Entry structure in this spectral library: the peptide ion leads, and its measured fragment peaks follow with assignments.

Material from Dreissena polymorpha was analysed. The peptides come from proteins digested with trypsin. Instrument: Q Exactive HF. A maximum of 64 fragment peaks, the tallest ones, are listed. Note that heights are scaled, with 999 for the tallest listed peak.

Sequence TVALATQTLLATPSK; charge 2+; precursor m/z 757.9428
110.072 450
120.081 221
127.086 111
129.102 867 y(1)-H2O
130.086 127 y(1)-NH3
136.076 341
143.118 152 internal VA-CO
147.113 269 y(1)
157.133 157 internal AL-CO
171.113 215 internal VA
173.128 999 a(2)
175.119 218
183.149 51
185.129 218 internal AL
186.088 51
197.127 51 internal TL-H2O
199.108 63 internal TP
199.181 56
201.123 971 b(2)
211.144 48
212.103 56 internal TQ-H2O
213.086 56
214.079 166
215.138 49 internal TL
228.084 52
230.113 118 internal TQ
234.144 59 y(2)
249.098 139
254.149 97 b(3)-H2O
267.108 176
268.165 108
272.160 816 b(3)
284.134 56
300.155 105
301.155 138
313.187 51 y(3)-H2O
325.188 58 internal QTL-H2O
331.197 571 y(3)
339.202 52
343.199 54 internal QTL
357.249 181
395.167 123
414.232 48 y(4)-H2O
432.245 323 y(4)
438.272 52 b(5)-H2O
456.282 56 b(5)
486.242 48
503.279 138 y(5)
599.325 57
610.353 104
616.364 149 y(6)
621.320 118
729.445 100 y(7)
746.396 223
747.387 50
830.495 168 y(8)
875.430 292
958.555 110 y(9)
1003.520 167
1059.604 311 y(10)
1112.631 63 y(11)-H2O
1118.592 112
1130.640 315 y(11)
1314.762 115 y(13)
Conf.: confident

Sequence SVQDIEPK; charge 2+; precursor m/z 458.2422
70.066 240 P immonium
72.081 257 V immonium
74.060 31
74.739 22
75.055 21
82.257 22
84.045 101 E-H2O immonium
84.081 205 K-NH3 immonium
86.091 21
86.097 553 L/I immonium
87.055 38
101.071 153 Q immonium
102.055 35 E immonium
110.072 137
112.087 39
113.070 26
114.091 82
115.087 36
116.070 26
120.081 203
127.086 26
129.102 265 y(1)-H2O
130.086 73 y(1)-NH3
136.075 100
143.117 38
147.112 150 y(1)
156.113 34
158.092 122
159.113 999 a(2)
171.113 171
175.119 956
180.031 24
185.128 33
187.107 138 b(2)
213.121 22
226.153 86 y(2)-H2O
244.092 90
244.165 486 y(2)
255.145 190
271.176 431
272.170 74
284.195 107
288.202 34
312.153 25
342.212 104
343.164 24
343.208 618
355.197 129 y(3)-H2O
356.187 32
357.175 32 internal QDI
416.288 25
423.273 25
424.249 38
440.298 103
441.215 37
441.280 280
468.208 29
486.288 65 y(4)
601.312 80 y(5)
712.349 82 y(6)-NH3
729.373 111 y(6)
Conf.: confident

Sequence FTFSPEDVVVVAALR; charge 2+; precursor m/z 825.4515
120.081 818 F immonium
127.086 78
129.102 105
130.065 20
136.076 148
159.092 23
173.128 20
175.119 194 y(1)
176.106 169
185.092 25 internal SP
199.107 86 internal PE-CO
201.123 64
207.112 77 internal FS-CO
214.170 62
215.139 24
221.128 284 a(2)
227.102 109 internal PE
229.118 22
231.113 229 b(2)-H2O
235.108 102 internal FS
243.134 26
245.076 26 internal ED
249.123 209 b(2)
288.202 21 y(2)
318.145 81 internal TFS-H2O
336.154 25 internal TFS
342.132 166 internal PED
359.241 69 y(3)
378.181 124 b(3)-H2O
413.202 29
430.277 94 y(4)
441.201 115 internal PEDV
465.213 32 b(4)-H2O
483.223 35 b(4)
529.265 23
529.343 139 y(5)
540.266 38 internal PEDVV
584.341 94 y(11)++
628.415 184 y(6)
727.487 300 y(7)
767.392 26
941.575 211 y(9)
1024.472 28
1070.614 197 y(10)
1167.672 999 y(11)
1254.703 313 y(12)
1401.784 148 y(13)
Conf.: confident